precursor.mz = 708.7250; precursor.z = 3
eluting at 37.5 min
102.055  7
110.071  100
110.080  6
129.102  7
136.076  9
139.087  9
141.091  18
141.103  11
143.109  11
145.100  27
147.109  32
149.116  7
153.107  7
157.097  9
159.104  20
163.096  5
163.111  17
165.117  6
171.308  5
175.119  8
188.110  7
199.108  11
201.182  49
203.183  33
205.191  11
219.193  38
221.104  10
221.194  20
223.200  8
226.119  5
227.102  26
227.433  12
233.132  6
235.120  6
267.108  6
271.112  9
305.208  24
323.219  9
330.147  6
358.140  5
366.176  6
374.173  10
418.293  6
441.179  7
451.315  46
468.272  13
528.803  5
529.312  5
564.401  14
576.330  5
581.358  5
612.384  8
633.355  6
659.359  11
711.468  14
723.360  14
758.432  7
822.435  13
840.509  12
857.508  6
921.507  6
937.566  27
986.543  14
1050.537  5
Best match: [iTRAQ8plex]-PSSM[Oxidation]VVEHPEFLK[iTRAQ8plex], probable; or [iTRAQ8plex]-P[Oxidation]SSMVVEHPEFLK[iTRAQ8plex], outside chance
Mods: an iTRAQ 8-plex tag on the N-terminus, oxidation on M4 and an iTRAQ 8-plex tag on K13; Chemical formula: C82[13C]14H154N22[15N]2O27S; Precursor error: -0.7 ppm; Share of listed intensity explained: 35%; Bond coverage: 10 of 12; Stretches of unproven order: P1-S3
Peak annotations, assuming the first:
* 102.055 = immonium E
* 110.071 = immonium H
* 366.176 = internal VEH
* 374.173 = internal PEF
* 451.315 = y1
* 528.803 = y6-H2O^2
* 529.312 = y6-NH3^2
* 564.401 = y2
* 576.330 = b3
* 711.468 = y3
* 723.360 = b4
* 758.432 = b5-CH4SO
* 822.435 = b5
* 840.509 = y4
* 921.507 = b6
* 937.566 = y5
* 986.543 = b7-CH4SO
* 1050.537 = b7

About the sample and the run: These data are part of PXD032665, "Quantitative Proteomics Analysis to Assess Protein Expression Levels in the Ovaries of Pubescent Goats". Biological source: Capra hircus. Recorded for this sample: strain: Anhui white goat; material: ovary; itraq mix: prepubertal and pubertal ovaries. The digestion used trypsin. Instrument used: Q Exactive HF.